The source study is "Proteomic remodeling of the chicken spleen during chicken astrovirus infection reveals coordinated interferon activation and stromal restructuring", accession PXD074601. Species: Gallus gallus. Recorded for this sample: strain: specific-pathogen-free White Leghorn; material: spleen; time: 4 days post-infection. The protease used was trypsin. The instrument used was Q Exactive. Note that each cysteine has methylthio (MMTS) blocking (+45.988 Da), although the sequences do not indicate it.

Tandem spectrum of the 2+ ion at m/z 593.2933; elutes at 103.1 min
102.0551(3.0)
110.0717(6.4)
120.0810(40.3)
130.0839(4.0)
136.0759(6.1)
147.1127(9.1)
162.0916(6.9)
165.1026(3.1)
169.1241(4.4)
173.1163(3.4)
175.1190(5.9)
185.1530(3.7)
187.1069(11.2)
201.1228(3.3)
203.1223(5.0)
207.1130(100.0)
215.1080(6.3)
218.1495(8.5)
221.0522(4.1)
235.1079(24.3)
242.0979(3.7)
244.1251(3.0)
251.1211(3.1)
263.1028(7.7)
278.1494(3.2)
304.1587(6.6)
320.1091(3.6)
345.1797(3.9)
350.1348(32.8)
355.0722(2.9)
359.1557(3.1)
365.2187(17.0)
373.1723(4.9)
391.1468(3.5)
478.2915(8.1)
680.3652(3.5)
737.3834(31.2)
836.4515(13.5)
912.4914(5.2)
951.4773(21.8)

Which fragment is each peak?
y1 +K	147.1127
y2 +A	218.1495
y3 +F	365.2187
y6 +SDI	680.3652
y7 +G	737.3834
y8 +V	836.4515
y9 +D	951.4773
b2 +SF	235.1079
b3 +D	350.1348
y1-NH3	130.0839
y2-NH3	201.1228
a2	207.1130
FD internal	263.1028
DVGS internal	359.1557
GSDI internal	373.1723
Imm-F	120.0810

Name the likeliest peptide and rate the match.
{"SFDVGSDIFAK": "secure"}